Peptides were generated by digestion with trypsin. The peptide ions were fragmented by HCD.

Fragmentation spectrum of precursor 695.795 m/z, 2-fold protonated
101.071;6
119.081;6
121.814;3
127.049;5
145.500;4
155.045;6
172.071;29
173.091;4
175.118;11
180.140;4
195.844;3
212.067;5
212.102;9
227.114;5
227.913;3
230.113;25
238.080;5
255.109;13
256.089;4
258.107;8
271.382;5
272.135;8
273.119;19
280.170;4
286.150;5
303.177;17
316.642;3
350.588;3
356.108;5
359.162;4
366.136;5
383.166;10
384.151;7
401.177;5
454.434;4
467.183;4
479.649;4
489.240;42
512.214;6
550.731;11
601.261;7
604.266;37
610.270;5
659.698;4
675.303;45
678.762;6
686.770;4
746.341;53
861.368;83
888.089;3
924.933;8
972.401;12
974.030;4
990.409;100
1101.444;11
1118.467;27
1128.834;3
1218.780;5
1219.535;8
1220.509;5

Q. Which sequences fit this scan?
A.
* GNTQEDAADGEQR [0.99]

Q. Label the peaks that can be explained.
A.
101.071: immonium Q
155.045: b2-NH3
172.071: b2
175.118: y1
212.102: internal TQ-H2O
230.113: internal TQ
255.109: b3-H2O
256.089: b3-NH3
258.107: internal QE
273.119: b3
286.150: y2-NH3
303.177: y2
383.166: b4-H2O
384.151: b4-NH3
401.177: b4
489.240: y4
512.214: b5-H2O
550.731: y10-H2O 2+
601.261: y11-H2O 2+
604.266: y5
675.303: y6
746.341: y7
861.368: y8
972.401: y9-H2O
990.409: y9
1101.444: y10-NH3
1118.467: y10